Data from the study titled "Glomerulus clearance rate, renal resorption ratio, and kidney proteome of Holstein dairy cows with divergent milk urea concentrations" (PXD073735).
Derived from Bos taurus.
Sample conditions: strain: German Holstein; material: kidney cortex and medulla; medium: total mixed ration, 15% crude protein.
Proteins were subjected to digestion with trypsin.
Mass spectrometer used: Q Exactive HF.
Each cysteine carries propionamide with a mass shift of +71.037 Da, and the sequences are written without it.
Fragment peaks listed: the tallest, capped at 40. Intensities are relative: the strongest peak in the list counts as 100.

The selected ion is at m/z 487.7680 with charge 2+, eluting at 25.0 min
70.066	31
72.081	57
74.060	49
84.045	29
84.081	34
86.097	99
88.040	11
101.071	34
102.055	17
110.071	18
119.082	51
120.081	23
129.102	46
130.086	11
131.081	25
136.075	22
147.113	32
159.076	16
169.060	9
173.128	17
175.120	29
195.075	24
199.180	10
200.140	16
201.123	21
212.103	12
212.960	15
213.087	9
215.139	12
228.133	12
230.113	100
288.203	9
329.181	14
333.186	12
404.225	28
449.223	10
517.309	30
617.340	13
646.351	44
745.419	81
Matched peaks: 175.120 = y1; 333.186 = y3; 404.225 = y4; 517.309 = y5; 646.351 = y6; 745.419 = y7; 230.113 = b2; 329.181 = b3; 212.103 = b2-H2O; 213.087 = b2-NH3; 74.060 = a1; 131.081 = int TG-CO; 159.076 = int TG; 200.140 = int QV-CO; 228.133 = int QV; 72.081 = Imm-V; 84.045 = Imm-E-H2O; 86.097 = Imm-L/I; 101.071 = Imm-Q; 102.055 = Imm-E
Peptide: TQVELATGR (99%)
Modified residues: none; Formula: C40H71N13O15; Cleavages seen: 6 of 8; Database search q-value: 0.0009; Observed mass: 973.521 Da